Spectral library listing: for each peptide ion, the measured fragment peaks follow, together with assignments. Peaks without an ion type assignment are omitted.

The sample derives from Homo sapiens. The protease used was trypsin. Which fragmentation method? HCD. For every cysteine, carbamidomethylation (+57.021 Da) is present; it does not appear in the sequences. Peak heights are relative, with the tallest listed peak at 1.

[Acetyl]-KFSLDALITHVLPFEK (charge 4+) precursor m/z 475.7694
110.071	0.433 imm(H)
129.102	0.333 y1-H2O
147.112	0.430 y1
171.112	0.234 b1
187.073	0.143 int(DA)
215.140	0.256 int(IT)
239.114	0.271 int(TH)
258.145	0.391 y2-H2O
260.643	0.238 y4++
276.155	0.286 y2
301.159	0.196 b2-NH3
318.180	0.236 b2
334.189	0.154 int(ITH-H2O)
338.185	0.136 int(THV)
352.199	0.328 int(ITH)
387.203	0.351 b3-H2O
405.213	0.699 b3
435.250	0.800 y7++
451.266	0.268 int(ITHV)
485.771	0.974 y8++
490.305	0.202 a4
518.298	0.295 b4
520.275	1.000 y4
542.313	0.866 y9++
598.860	0.480 y10++
634.377	0.484 y11++
691.896	0.205 y12++
692.394	0.335 y12++ M+1
732.439	0.422 y6
Conf.: 0.99